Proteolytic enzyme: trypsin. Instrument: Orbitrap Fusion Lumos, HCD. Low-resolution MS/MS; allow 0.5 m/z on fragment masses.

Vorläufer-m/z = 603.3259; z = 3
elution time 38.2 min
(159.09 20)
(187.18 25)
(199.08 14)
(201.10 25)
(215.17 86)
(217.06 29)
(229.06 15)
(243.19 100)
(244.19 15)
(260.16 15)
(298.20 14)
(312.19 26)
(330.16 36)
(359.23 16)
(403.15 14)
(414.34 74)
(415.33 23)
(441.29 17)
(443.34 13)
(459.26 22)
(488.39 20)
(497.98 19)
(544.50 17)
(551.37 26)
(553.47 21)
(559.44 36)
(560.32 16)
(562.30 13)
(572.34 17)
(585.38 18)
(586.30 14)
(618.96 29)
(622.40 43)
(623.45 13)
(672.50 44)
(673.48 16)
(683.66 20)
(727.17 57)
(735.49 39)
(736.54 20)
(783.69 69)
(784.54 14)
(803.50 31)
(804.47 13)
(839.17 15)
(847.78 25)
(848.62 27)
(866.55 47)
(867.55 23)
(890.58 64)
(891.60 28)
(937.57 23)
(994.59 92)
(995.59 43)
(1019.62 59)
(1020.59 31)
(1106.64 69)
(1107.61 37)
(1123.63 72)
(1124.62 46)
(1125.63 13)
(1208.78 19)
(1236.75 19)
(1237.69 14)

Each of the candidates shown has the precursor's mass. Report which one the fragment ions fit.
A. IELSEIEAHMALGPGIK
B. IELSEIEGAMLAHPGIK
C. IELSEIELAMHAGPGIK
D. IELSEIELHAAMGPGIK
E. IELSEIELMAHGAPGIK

Answer: B
b and y ions matched: 16 for A, 22 for B, 17 for C, 18 for D and 17 for E.

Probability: 0.99
Marked peaks: y2 = 260.16, y4 = 414.34, y5 = 551.37, y6 = 622.40, y7 = 735.49, y8 = 866.55, y9 = 937.57, y10 = 994.59, y10 2+ = 497.98, y11 = 1123.63, y11 2+ = 562.30, y12 = 1236.75, y12 2+ = 618.96, y13 2+ = 683.66, y14 2+ = 727.17, y15 2+ = 783.69, b2 = 243.19, b4 = 443.34, b5 = 572.34, y11-H2O 2+ = 553.47, y16-H2O 2+ = 839.17, a2 = 215.17, y6 13C = 623.45, y7 13C = 736.54, y8 13C = 867.55, y10 13C = 995.59, y11 13C = 1124.62, y12 13C = 1237.69